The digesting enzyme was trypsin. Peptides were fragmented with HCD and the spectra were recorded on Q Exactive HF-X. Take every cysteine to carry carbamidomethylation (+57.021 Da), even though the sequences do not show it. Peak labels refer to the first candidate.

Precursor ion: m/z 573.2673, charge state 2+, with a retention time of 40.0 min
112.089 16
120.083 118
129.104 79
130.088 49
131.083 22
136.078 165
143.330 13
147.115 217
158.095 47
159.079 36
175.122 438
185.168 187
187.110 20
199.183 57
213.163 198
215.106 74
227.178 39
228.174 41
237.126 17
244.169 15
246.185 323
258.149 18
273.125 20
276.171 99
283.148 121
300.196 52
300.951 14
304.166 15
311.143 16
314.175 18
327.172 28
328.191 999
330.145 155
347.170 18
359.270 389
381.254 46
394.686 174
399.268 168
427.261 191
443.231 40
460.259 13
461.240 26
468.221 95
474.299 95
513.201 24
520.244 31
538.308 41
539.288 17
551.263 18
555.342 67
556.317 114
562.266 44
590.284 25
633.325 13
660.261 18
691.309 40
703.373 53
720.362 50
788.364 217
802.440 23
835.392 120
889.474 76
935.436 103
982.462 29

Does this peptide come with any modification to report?
No, none.

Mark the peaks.
175.122: y1 +R | 304.166: y2 +E | 520.244: y4 +SE | 633.325: y5 +L | 720.362: y6 +S | 835.392: y7 +D | 982.462: y8 +F | 311.143: b2 +YF | 513.201: b4 +DS | 158.095: y1-NH3 | 283.148: a2 | 112.089: imm. R-NH3 | 120.083: imm. F | 136.078: imm. Y

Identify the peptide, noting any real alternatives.
#1 YFDSLSEER, 99%

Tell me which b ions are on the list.
b2 and b4.

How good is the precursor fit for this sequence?
m/z (calc) = 573.2591; error = +14.3 ppm.

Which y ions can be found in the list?
y1, y2, y4, y5, y6, y7 and y8.

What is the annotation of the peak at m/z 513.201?
The ion at m/z 513.201 is b4, corresponding to the first 4 residues (YFDS), charge 1+.